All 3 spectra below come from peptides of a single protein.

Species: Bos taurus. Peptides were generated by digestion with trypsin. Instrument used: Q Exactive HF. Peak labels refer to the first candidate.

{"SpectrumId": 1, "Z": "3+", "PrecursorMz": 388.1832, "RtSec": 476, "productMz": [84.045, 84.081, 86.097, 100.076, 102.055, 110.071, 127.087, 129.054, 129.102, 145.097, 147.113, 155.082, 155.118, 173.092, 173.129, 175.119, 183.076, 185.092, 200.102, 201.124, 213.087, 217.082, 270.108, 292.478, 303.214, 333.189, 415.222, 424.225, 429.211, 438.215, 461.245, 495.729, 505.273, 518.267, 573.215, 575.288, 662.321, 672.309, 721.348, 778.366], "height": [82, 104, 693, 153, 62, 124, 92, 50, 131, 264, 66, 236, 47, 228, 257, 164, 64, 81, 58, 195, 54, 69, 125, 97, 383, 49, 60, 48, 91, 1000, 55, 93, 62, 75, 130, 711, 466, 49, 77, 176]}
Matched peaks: 175.119 is y1 | 303.214 is y2 | 505.273 is y4 | 721.348 is y6 | 778.366 is y7 | 438.215 is y8++ | 292.478 is y8+++ | 495.729 is y9++ | 173.092 is b2 | 429.211 is y8-H2O++ | 155.082 is b2-H2O | 270.108 is b3-H2O | 145.097 is a2 | 185.092 is int DP-CO | 213.087 is int DP | 217.082 is int TD | 573.215 is int PGSESD | 84.045 is imm. E-H2O | 84.081 is imm. K-NH3 | 102.055 is imm. E
Peptide candidates:
1) ATDPGSESDKR | almost certain
Looks chimeric with: LSGGGAGTR (2+, m/z 388.21): 201.124 is b2 | 333.189 is y3 | 461.245 is y5 | 518.267 is y6 | 575.288 is y7 | 662.321 is y8

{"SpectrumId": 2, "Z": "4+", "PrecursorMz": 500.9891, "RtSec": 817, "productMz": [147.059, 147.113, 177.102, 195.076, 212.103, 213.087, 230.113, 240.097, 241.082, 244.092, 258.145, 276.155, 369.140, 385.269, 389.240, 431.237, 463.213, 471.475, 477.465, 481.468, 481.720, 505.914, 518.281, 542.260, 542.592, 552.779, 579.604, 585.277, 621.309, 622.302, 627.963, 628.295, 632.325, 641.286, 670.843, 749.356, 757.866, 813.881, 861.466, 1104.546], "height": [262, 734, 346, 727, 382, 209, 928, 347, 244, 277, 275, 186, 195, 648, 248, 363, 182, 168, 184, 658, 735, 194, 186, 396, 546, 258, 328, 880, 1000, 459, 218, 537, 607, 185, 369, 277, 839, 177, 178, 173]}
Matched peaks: 147.113 is y1 | 276.155 is y2 | 389.240 is y3 | 518.281 is y4 | 632.325 is y5 | 861.466 is y7 | 431.237 is y7++ | 1104.546 is y9 | 552.779 is y9++ | 621.309 is y10++ | 670.843 is y11++ | 757.866 is y12++ | 230.113 is b2 | 258.145 is y2-H2O | 749.356 is y12-NH3++ | 212.103 is b2-H2O | 213.087 is b2-NH3 | 244.092 is int NE
Peptide candidates:
1) TQEQC[+71.0371]VHNETKNELEK | almost certain

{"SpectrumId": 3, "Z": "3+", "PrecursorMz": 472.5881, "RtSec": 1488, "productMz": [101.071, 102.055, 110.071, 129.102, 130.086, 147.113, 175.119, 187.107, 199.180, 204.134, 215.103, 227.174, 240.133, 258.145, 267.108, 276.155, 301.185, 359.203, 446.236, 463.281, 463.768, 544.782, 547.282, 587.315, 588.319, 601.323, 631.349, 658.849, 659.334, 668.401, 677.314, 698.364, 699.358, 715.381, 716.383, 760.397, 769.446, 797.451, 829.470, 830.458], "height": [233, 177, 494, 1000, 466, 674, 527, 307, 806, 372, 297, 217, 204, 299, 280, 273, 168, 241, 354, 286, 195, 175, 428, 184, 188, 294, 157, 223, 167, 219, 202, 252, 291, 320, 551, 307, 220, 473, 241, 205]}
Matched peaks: 175.119 is y1 | 359.203 is y3 | 446.236 is y4 | 547.282 is y5 | 760.397 is y7 | 544.782 is y10++ | 601.323 is y11++ | 658.849 is y12++ | 215.103 is b2 | 187.107 is a2 | 102.055 is imm. E
Peptide candidates:
1) VDLAEKNVTSPSR | almost certain

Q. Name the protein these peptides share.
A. Dynamin-like GTPase OPA1, mitochondrial (OPA1, A0A3Q1LJL3).

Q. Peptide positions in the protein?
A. ATDPGSESDKR (195-205), VDLAEKNVTSPSR (540-552), TQEQCVHNETKNELEK (853-868).

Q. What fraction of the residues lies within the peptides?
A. 4% (40 of 1031 residues).